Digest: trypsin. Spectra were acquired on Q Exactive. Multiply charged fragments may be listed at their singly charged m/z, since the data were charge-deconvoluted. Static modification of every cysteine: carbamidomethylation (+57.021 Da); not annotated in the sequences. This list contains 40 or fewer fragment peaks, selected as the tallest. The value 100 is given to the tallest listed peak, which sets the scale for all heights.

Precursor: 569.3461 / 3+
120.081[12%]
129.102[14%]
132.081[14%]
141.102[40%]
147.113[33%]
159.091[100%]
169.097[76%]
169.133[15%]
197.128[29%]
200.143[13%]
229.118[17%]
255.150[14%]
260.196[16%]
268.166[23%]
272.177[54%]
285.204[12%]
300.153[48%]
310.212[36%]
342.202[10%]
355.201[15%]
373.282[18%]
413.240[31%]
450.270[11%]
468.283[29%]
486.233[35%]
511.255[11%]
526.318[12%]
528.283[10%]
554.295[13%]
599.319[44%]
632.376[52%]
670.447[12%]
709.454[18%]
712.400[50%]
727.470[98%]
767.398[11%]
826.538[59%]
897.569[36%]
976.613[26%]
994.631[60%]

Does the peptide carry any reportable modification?
Negative.

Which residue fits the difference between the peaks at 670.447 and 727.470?
The gap equals 57.023 and corresponds to glycine (G), which has a residue mass of 57.021.

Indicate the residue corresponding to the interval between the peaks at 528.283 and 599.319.
Delta = 71.036; match: alanine (A) (residue mass 71.037).

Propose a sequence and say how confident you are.
WLLDALPAVGTPVIIK (99%)

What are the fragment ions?
129.102	y1-H2O
141.102	int PA-CO
147.113	y1
159.091	immonium W
169.097	int PA
169.133	int PV-CO
197.128	int PV
229.118	int LD
260.196	y2
268.166	int PAV
272.177	a2
285.204	y5^2+
300.153	int LDA
310.212	int PVI
342.202	int LLD
373.282	y3
413.240	int LLDA
528.283	b4
599.319	b5
670.447	y6
709.454	y7-H2O
712.400	b6
727.470	y7
826.538	y8
897.569	y9
976.613	y10-H2O
994.631	y10